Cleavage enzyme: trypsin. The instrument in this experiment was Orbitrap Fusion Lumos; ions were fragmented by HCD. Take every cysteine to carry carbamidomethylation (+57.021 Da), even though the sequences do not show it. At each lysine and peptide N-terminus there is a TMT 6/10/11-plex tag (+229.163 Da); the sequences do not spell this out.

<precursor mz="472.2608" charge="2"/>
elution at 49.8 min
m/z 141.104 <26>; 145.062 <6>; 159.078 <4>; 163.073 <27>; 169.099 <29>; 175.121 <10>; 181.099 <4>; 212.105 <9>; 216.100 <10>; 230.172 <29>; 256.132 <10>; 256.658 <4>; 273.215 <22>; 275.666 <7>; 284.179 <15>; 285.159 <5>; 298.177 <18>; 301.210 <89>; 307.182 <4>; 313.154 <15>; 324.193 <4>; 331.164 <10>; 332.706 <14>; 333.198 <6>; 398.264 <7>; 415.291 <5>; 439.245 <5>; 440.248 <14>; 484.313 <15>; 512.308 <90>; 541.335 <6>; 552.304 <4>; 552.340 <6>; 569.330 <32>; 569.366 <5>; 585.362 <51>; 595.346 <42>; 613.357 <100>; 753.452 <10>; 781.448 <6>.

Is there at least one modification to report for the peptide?
Nope.

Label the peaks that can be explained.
{"b(4)": 613.357, "b(3)": 512.308, "b(1)": 301.210, "a(4)": 585.362, "b(4)-H2O": 595.346, "PA internal": 169.099, "intact tag": 230.172, "y(2)": 163.073, "PA-CO internal": 141.104, "a(1)": 273.215, "y(4)-H2O": 313.154, "a(3)": 484.313, "y(4)": 331.164, "a(6)": 753.452, "y(3)-H2O": 216.100, "PAS internal": 256.132, "PN internal": 212.105, "b(2)": 398.264, "b(6)": 781.448, "y(2)-H2O": 145.062, "AS internal": 159.078}

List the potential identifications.
APNTPASG, very likely